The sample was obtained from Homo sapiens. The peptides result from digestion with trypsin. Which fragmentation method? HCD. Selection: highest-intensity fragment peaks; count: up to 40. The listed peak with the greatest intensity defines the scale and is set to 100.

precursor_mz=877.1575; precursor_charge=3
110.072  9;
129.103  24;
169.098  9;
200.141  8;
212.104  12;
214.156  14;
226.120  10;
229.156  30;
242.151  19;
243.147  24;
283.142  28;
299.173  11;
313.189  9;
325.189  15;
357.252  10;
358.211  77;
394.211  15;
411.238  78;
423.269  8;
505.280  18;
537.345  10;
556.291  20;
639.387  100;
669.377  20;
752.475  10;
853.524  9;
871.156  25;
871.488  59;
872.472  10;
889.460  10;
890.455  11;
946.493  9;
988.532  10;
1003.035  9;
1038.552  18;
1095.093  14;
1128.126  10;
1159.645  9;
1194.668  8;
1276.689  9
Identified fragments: 110.07 (imm H), 129.10 (y_1-H2O), 200.14 (internal-AK), 212.10 (internal-PGG), 214.16 (a_2), 242.15 (b_2), 243.15 (y_3-H2O), 313.19 (b_3), 358.21 (y_4), 505.28 (y_5), 537.35 (b_5-NH3), 871.16 (p-H2O+++), 871.49 (p-NH3+++), 946.49 (y_17++), 1003.04 (y_18++), 1038.55 (y_19++), 1095.09 (y_20++), 1128.13 (b_20-NH3++), 1194.67 (y_22++), 1276.69 (y_12)
Proposed sequence: QLAKLAIIFSHMHAELHALFPGGK - fairly high
PTMs: none
Monoisotopic mass: 2628.4363 Da
Precursor error: +5.5 ppm
Intensity explained: 48%
From protein: E3 ubiquitin-protein ligase CBL-C (CBLC, Q9ULV8)
Protein's organism: Homo sapiens
Measured neutral mass: 2628.451 Da
Order not shown by the fragments: Q1-L2, I8-M12, H13-L19, P21-K24